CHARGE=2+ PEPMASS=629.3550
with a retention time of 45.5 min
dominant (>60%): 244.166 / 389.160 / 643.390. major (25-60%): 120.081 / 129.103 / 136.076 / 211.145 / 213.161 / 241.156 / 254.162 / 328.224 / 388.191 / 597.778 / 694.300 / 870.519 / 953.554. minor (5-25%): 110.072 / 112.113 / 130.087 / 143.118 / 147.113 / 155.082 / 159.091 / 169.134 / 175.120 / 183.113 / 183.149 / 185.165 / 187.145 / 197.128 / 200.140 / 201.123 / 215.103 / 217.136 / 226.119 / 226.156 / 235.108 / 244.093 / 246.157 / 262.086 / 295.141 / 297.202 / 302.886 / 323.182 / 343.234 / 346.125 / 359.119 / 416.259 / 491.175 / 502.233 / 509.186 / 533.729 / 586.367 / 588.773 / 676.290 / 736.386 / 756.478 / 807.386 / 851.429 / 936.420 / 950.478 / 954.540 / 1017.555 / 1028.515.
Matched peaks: y1 (175.120), y2 (246.157), y4 (416.259), y6 (586.367), y7 (643.390), y8 (756.478), y9 (870.519), y10 (1017.555), b2 (241.156), b3 (388.191), b4 (502.233), y10-CH4SO (953.554), a2 (213.161)
Best match: (+26)-TLM(ox)NLGGLAVAR
Match probability: 80%
Alternative assignments: another sequence or form (20%)
Precursor neutral mass: 1256.695 Da

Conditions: Taxonomy: Homo sapiens. The peptides come from proteins digested with trypsin. Instrument used: Orbitrap Fusion Lumos. Fragmentation used: HCD.